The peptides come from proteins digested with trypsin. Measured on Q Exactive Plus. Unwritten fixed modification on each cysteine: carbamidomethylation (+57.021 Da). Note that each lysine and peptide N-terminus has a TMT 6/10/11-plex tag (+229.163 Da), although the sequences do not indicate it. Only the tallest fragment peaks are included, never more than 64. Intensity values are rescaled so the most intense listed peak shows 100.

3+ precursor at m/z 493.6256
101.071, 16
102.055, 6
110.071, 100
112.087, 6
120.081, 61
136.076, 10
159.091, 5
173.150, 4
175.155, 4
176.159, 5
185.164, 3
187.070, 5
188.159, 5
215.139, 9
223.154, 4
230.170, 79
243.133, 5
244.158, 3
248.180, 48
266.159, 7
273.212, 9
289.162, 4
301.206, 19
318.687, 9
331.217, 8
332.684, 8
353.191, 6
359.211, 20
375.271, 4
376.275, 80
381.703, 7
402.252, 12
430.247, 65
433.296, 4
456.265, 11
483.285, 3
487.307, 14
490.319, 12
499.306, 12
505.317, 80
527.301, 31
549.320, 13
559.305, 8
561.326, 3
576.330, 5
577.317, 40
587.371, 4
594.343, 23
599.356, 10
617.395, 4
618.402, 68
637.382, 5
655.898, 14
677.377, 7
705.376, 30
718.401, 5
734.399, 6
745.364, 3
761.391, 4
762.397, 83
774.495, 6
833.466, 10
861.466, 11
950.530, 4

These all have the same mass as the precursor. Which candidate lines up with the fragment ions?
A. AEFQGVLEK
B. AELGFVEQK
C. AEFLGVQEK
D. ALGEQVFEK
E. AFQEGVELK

AEFQGVLEK, option A. Matched b and y fragment ions: 10 for A, 3 for B, 5 for C, 3 for D and 8 for E.

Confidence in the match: 0.99
Assignments:
101.071,imm. Q
102.055,imm. E
120.081,imm. F
215.139,internal LE-CO
230.170,whole tag
243.133,internal LE
244.158,y2-H2O++
273.212,a1
301.206,b1
376.275,y1
402.252,a2
430.247,b2
487.307,y2-H2O
505.317,y2
549.320,a3
559.305,b3-H2O
577.317,b3
618.402,y3
677.377,a4
705.376,b4
734.399,a5
745.364,b5-NH3
762.397,b5
774.495,y5
833.466,a6
861.466,b6